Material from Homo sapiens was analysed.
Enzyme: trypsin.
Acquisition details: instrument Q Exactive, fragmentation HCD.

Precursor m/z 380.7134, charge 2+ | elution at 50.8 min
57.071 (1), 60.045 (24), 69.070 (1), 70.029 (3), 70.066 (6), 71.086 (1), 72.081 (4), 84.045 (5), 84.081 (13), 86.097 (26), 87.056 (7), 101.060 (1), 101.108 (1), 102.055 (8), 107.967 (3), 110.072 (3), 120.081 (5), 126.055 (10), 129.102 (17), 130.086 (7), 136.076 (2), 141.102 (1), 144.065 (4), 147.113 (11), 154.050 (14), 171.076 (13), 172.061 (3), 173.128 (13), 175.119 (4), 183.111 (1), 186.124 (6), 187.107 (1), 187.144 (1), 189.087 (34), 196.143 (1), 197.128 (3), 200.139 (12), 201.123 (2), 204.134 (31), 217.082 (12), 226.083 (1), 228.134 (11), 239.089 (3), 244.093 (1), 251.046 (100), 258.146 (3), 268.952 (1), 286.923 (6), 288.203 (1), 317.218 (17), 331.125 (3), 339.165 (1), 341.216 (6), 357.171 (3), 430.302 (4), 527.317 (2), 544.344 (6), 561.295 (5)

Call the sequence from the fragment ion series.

The uncharged mass of the precursor at m/z 380.7134 (2+) is 759.412 Da.

The y series goes from the C-terminus, and its starting value is water plus a proton (19.018):
y1 147.113: +128.095 = K
y2 204.134: +57.021 = G
y3 317.218: +113.084 = L/I
y4 430.302: +113.084 = L/I
y5 544.344: +114.042 = N
Delta (MH+ - last y): 216.08 = perhaps D + T, or E + S (order unknown)

b series read N-terminus first; origin at a proton (1.007):
b2 217.082: +216.075 = perhaps D + T, or E + S (order unknown)
b3 331.125: +114.043 = N

Reading, N- to C-terminus: <216.075>NLLGK (unresolved stretches are given as masses). I and L are not distinguished.

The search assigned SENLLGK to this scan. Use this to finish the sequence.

SE accounts for the 216.075 gap (calc. 216.075).
The whole peptide comes to 759.413 Da, against 759.412 measured.

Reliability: 0.99
Assignments:
a2	189.087
y2	204.134
imm(L/I)	86.097
a1	60.045
y1-H2O	129.102
y3	317.218
imm(K-NH3)	84.081
b2	217.082
y1	147.113
imm(E)	102.055
imm(N)	87.056
y1-NH3	130.086
y5	544.344
y2-H2O	186.124
int(NLL)	341.216
imm(E-H2O)	84.045
y4	430.302
b3	331.125
y5-NH3	527.317
y2-NH3	187.107
imm(K)	101.108